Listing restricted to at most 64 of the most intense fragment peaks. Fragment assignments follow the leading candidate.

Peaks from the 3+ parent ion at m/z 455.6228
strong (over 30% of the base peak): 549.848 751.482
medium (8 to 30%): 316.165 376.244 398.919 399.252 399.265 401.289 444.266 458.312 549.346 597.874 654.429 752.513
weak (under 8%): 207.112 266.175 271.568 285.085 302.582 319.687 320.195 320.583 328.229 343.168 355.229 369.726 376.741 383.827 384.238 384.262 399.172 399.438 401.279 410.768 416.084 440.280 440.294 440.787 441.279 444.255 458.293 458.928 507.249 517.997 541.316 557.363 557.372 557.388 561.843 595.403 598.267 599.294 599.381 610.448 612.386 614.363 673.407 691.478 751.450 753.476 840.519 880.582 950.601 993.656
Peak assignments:
316.165,internal PFA
376.244,y7++
384.262,y3-NH3
398.919,y11+++
399.252,y11+++ M+1
401.289,y3
440.294,y8++
441.279,y4-NH3
458.312,y4
541.316,internal PFAKP
549.346,y10++
557.372,y5
597.874,y11++
614.363,b6
654.429,y6
751.482,y7
950.601,y9
Possible peptides:
* GIPFAKPPVGLLR - 0.99
Calculated monoisotopic mass: 1363.8340 Da
Precursor error: +9.2 ppm
Intensity explained: 59%
Cleavages seen: 9 of 12
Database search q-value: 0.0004
Species: Mus musculus
Stretches of unproven order: G1-I2, L11-R13

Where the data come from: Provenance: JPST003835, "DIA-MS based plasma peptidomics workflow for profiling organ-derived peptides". Organism(s): Mus musculus. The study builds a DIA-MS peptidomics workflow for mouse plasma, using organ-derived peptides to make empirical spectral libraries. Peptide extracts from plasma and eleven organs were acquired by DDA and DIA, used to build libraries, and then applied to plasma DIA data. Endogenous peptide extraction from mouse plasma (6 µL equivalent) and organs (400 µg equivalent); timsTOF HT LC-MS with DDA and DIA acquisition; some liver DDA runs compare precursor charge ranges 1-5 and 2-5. Sample conditions: material: liver; extract: endogenous peptide extract. Keep in mind that nobody digested this sample with a protease before measuring it. Acquisition instrument: timsTOF HT.